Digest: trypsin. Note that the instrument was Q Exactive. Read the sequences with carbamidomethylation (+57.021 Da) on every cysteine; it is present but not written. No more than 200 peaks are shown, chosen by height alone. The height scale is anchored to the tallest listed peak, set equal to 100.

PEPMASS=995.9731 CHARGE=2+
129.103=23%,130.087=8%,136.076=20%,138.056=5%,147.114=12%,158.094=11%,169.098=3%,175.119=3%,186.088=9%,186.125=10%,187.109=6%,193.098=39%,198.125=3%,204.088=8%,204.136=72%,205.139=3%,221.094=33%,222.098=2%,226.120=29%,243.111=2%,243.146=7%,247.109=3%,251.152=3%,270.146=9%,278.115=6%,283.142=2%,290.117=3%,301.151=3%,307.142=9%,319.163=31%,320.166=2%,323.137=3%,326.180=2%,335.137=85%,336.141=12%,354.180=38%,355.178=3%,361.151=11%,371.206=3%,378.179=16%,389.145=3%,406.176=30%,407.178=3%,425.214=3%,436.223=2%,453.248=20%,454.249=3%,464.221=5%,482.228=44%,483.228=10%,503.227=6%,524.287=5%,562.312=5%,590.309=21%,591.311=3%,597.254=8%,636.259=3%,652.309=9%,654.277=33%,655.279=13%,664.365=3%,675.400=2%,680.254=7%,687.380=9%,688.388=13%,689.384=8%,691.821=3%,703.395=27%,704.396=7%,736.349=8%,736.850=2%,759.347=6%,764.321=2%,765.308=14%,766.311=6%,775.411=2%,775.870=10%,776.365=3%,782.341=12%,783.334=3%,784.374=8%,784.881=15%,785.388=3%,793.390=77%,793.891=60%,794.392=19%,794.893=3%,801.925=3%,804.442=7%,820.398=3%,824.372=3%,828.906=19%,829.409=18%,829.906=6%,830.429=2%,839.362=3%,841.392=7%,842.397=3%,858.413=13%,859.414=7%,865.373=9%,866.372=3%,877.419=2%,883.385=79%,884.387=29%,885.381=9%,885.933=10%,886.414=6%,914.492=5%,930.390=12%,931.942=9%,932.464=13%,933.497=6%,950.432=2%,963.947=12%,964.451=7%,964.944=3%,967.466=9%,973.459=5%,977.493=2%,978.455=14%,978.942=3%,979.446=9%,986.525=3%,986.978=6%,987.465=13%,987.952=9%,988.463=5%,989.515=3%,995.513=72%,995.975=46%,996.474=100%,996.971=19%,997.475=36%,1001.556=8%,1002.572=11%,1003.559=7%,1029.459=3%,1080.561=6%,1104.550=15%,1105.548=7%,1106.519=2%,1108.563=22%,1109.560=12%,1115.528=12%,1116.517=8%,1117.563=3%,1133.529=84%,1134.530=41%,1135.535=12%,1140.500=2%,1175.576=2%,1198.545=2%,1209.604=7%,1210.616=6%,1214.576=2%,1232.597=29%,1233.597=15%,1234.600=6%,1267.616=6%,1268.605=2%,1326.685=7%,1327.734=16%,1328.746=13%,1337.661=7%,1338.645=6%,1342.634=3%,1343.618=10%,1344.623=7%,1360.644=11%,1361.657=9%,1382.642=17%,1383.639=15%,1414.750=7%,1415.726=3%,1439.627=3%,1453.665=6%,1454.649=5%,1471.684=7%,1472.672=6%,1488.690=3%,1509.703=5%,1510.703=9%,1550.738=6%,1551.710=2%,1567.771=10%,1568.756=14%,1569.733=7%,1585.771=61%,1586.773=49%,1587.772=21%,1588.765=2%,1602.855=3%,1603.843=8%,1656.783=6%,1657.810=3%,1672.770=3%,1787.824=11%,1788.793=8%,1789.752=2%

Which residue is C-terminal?
Lysine, written K.

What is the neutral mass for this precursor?
Computed: 1989.932 Da. Method: (m/z − 1.00728) × 2.

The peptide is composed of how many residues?
18 residues in total.

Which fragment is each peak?
147.114,y1 +K
204.136,y2 +G
319.163,y3 +D
482.228,y4 +Y
597.254,y5 +D
654.277,y6 +G
782.341,y7 +Q
883.385,y8 +T
1133.529,y10 +HI
1232.597,y11 +V
1360.644,y12 +Q
1585.771,y14 +PQ
793.390,y14++
828.906,y15++ +A
885.933,y16++ +N
967.466,y17++ +Y
221.094,b2 +GY
335.137,b3 +N
406.176,b4 +A
503.227,b5 +P
759.347,b7 +QQ
858.413,b8 +V
1108.563,b10 +HI
1209.604,b11 +T
1337.661,b12 +Q
1509.703,b14 +GD
1672.770,b15 +Y
1787.824,b16 +D
129.103,y1-H2O
130.087,y1-NH3
186.125,y2-H2O
187.109,y2-NH3
301.151,y3-H2O
464.221,y4-H2O
636.259,y6-H2O
764.321,y7-H2O
765.308,y7-NH3
865.373,y8-H2O
979.446,y9-NH3
1115.528,y10-H2O
1116.517,y10-NH3
1214.576,y11-H2O
1342.634,y12-H2O
1343.618,y12-NH3
1471.684,y13-NH3
736.349,y13-NH3++
1567.771,y14-H2O
1568.756,y14-NH3
784.374,y14-H2O++
784.881,y14-NH3++
820.398,y15-NH3++
877.419,y16-NH3++
389.145,b4-NH3
841.392,b8-NH3
978.455,b9-NH3
193.098,a2
307.142,a3
378.179,a4
1080.561,a10
986.978,parent-H2O++
987.465,parent-NH3++
995.975,parent++
158.094,int. NA-CO
169.098,int. AP
186.088,int. NA
198.125,int. PQ-CO
226.120,int. PQ
251.152,int. HI
278.115,int. YN
283.142,int. NAP
354.180,int. PQQ
425.214,int. APQQ
453.248,int. PQQV
590.309,int. PQQVH
703.395,int. PQQVHI
136.076,imm(Y)
205.139,y2 isotope
222.098,b2 isotope
320.166,y3 isotope
336.141,b3 isotope
407.178,b4 isotope
454.249,int. PQQV isotope
483.228,y4 isotope
591.311,int. PQQVH isotope
655.279,y6 isotope
704.396,int. PQQVHI isotope
736.850,y13-NH3++ isotope
766.311,y7-NH3 isotope
785.388,y14-NH3++ isotope
793.891,y14++ isotope
794.392,y14++ 2nd isotope
794.893,y14++ 3rd isotope
829.409,y15++ isotope
829.906,y15++ 2nd isotope
842.397,b8-NH3 isotope
859.414,b8 isotope
866.372,y8-H2O isotope
884.387,y8 isotope
996.474,parent++ isotope
996.971,parent++ 2nd isotope
997.475,parent++ 3rd isotope
1109.560,b10 isotope
1134.530,y10 isotope
1135.535,y10 2nd isotope
1210.616,b11 isotope
1233.597,y11 isotope
1234.600,y11 2nd isotope
1344.623,y12-NH3 isotope
1361.657,y12 isotope
1510.703,b14 isotope
1586.773,y14 isotope
1587.772,y14 2nd isotope
1588.765,y14 3rd isotope

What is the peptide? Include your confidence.
GYNAPQQVHITQGDYDGK [99%]

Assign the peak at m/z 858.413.
That peak, m/z 858.413, is b8: the first 8 residues (GYNAPQQV), charge 1+.

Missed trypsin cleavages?
No, none.